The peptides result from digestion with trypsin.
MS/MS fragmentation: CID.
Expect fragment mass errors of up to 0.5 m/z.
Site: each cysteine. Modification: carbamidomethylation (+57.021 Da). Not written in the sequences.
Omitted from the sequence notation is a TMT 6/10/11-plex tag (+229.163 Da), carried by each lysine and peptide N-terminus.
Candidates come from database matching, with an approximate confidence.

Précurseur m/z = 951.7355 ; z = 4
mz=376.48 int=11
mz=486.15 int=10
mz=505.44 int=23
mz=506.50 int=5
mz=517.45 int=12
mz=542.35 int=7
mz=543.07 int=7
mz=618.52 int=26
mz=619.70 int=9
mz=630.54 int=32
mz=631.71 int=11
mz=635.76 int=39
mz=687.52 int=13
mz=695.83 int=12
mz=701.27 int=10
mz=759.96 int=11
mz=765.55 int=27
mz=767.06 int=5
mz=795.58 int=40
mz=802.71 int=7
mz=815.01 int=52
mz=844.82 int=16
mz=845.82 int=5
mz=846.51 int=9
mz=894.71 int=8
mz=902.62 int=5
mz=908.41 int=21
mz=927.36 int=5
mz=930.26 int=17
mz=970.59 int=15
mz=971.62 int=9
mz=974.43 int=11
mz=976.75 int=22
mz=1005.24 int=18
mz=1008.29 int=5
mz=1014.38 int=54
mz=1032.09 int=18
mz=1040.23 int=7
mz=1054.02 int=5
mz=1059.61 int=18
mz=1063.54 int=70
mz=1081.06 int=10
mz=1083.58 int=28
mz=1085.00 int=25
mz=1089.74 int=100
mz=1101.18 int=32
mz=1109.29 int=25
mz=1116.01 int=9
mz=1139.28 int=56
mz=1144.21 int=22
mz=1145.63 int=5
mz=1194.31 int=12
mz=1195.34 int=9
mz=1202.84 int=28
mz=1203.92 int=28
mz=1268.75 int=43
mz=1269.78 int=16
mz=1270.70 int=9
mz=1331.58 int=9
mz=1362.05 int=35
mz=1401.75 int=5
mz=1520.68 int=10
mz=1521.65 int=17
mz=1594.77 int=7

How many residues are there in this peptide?
Residues: 29.

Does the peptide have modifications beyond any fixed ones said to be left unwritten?
None.

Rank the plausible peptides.
1. STVIGPGELWMQVDDCVVAQNMHELFLEK (99%)

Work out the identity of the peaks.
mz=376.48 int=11 y1
mz=486.15 int=10 ?
mz=505.44 int=23 y2
mz=506.50 int=5 y2 isotope
mz=517.45 int=12 b3
mz=542.35 int=7 b9^2+
mz=543.07 int=7 ?
mz=618.52 int=26 y3
mz=619.70 int=9 y3 isotope
mz=630.54 int=32 b4
mz=631.71 int=11 b4 isotope
mz=635.76 int=39 ?
mz=687.52 int=13 b5
mz=695.83 int=12 ?
mz=701.27 int=10 ?
mz=759.96 int=11 ?
mz=765.55 int=27 y4
mz=767.06 int=5 ?
mz=795.58 int=40 ?
mz=802.71 int=7 ?
mz=815.01 int=52 ?
mz=844.82 int=16 y12^2+
mz=845.82 int=5 ?
mz=846.51 int=9 ?
mz=894.71 int=8 ?
mz=902.62 int=5 ?
mz=908.41 int=21 ?
mz=927.36 int=5 ?
mz=930.26 int=17 ?
mz=970.59 int=15 b8
mz=971.62 int=9 b8 isotope
mz=974.43 int=11 y14^2+
mz=976.75 int=22 ?
mz=1005.24 int=18 ?
mz=1008.29 int=5 ?
mz=1014.38 int=54 ?
mz=1032.09 int=18 ?
mz=1040.23 int=7 y24^3+
mz=1054.02 int=5 ?
mz=1059.61 int=18 ?
mz=1063.54 int=70 ?
mz=1081.06 int=10 ?
mz=1083.58 int=28 b9
mz=1085.00 int=25 ?
mz=1089.74 int=100 ?
mz=1101.18 int=32 ?
mz=1109.29 int=25 ?
mz=1116.01 int=9 ?
mz=1139.28 int=56 ?
mz=1144.21 int=22 b19^2+
mz=1145.63 int=5 ?
mz=1194.31 int=12 ?
mz=1195.34 int=9 ?
mz=1202.84 int=28 y18^2+
mz=1203.92 int=28 ?
mz=1268.75 int=43 ?
mz=1269.78 int=16 ?
mz=1270.70 int=9 ?
mz=1331.58 int=9 ?
mz=1362.05 int=35 ?
mz=1401.75 int=5 ?
mz=1520.68 int=10 b25^2+
mz=1521.65 int=17 ?
mz=1594.77 int=7 ?